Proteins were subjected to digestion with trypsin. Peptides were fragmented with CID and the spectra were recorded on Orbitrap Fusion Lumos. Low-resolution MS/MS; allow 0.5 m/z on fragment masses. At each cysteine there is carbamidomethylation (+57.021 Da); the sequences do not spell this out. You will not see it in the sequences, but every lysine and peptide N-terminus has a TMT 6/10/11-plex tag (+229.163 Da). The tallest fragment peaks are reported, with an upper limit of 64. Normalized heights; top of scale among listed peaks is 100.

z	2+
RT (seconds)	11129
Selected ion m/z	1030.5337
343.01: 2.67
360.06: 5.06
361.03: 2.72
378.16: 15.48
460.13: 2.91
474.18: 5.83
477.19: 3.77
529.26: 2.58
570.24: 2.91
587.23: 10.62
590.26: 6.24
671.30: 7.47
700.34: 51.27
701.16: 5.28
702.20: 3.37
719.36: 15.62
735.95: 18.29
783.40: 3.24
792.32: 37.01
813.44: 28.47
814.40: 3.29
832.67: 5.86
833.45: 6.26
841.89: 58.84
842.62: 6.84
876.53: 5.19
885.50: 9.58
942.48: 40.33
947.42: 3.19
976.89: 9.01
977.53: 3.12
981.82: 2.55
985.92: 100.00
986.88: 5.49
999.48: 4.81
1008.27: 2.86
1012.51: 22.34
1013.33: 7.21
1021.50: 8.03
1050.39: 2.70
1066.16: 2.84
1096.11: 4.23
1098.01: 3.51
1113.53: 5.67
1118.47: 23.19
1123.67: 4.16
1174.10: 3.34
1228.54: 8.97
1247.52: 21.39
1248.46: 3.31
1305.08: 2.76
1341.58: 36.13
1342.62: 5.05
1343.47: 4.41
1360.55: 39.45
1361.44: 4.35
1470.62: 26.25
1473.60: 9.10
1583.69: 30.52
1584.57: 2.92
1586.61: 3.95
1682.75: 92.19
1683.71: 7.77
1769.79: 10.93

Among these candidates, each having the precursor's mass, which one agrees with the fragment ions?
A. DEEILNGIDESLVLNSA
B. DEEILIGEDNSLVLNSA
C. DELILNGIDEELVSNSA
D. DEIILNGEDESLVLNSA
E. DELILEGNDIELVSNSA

E fits best. The number of matched b and y ions is 7 for A, 6 for B, 18 for C, 13 for D and 24 for E.

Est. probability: 0.99
Peak labels: 360.06 y4-18, 378.16 y4, 460.13 y5-17, 474.18 b2, 477.19 y5, 570.24 b3-17, 587.23 b3, 590.26 y6, 700.34 b4, 701.16 b4 13C, 719.36 y7, 813.44 b5, 942.48 b6, 947.42 y9, 999.48 b7, 1021.50 p-18^2, 1113.53 b8, 1118.47 y11, 1228.54 b9, 1247.52 y12, 1248.46 y12 13C, 1341.58 b10, 1360.55 y13, 1361.44 y13 13C, 1470.62 b11, 1473.60 y14, 1583.69 b12, 1584.57 b12 13C, 1586.61 y15, 1682.75 b13, 1683.71 b13 13C, 1769.79 b14